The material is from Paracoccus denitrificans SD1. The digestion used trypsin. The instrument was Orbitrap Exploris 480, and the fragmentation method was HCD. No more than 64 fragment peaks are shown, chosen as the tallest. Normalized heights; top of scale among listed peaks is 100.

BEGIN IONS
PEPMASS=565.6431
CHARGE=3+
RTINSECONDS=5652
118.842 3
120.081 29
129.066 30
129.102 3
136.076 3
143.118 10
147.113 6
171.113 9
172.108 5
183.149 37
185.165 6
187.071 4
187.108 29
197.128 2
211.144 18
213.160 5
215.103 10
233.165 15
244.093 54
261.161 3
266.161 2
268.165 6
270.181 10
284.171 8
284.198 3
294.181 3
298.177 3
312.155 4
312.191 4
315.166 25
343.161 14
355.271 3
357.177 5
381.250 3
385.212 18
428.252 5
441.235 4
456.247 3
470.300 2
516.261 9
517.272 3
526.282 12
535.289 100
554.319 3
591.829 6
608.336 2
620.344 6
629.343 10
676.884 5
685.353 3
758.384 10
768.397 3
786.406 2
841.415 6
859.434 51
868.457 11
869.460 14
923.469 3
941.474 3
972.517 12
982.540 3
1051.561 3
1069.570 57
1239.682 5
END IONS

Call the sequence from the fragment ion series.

The precursor is at m/z 565.6431, its charge is 3+, and its neutral mass is 1693.907 Da.

The y-ion series, read from the C-terminus, with a start of 19.018 (water plus a proton):
y1 147.113: +128.095 = K
y2 284.171: +137.058 = H
y4 516.261: +232.090 = maybe M + T; order not shown
y5 629.343: +113.082 = L/I
y6 758.384: +129.041 = E
y7 859.434: +101.050 = T
y8 972.517: +113.083 = L/I
y9 1069.570: +97.053 = P
y11 1239.682: +170.112 = maybe A + V, or G + L/I; order not shown
MH+ minus the last y ion: 455.23 = an unassigned stretch

From a start of one proton (1.007), the b ions read from the N-terminal end:
b(n) 129.066: +128.059 = maybe Q, or A + G; order not shown
b(n) 244.093: +115.027 = D
b(n) 343.161: +99.068 = V
b(n) 456.247: +113.086 = L/I

Together the steps give <gap 128.059>DVL<gap 170.112>PLTEL<gap 232.090>HK, with each open stretch written as its mass. Mass does not tell L from I, so L stands for either.

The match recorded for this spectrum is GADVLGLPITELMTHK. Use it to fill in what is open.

128.059 Da is GA, whose residues add up to 128.059.
170.112 Da is GL, whose residues add up to 170.106.
232.090 Da is MT, whose residues add up to 232.088.
The peptide's calculated mass is 1693.907 Da.

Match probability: 0.99
Peak assignments:
147.113: y1
284.171: y2
516.261: y4
629.343: y5
758.384: y6
859.434: y7
972.517: y8
1069.570: y9
535.289: y9++
591.829: y10++
1239.682: y11
620.344: y11++
676.884: y12++
129.066: b2
244.093: b3
343.161: b4
456.247: b5
129.102: y1-H2O
266.161: y2-H2O
841.415: y7-H2O
1051.561: y9-H2O
526.282: y9-H2O++
608.336: b7-H2O
315.166: a4
428.252: a5
143.118: int. LG-CO
171.113: int. LG
183.149: int. LP-CO
185.165: int. VL-CO
187.071: int. AD
187.108: int. DV-CO
211.144: int. LP
213.160: int. VL
215.103: int. DV
268.165: int. GLP
270.181: int. VLG
284.198: int. LGL
294.181: int. PIT-H2O
312.191: int. PIT
381.250: int. LGLP
441.235: int. PITE
554.319: int. PITEL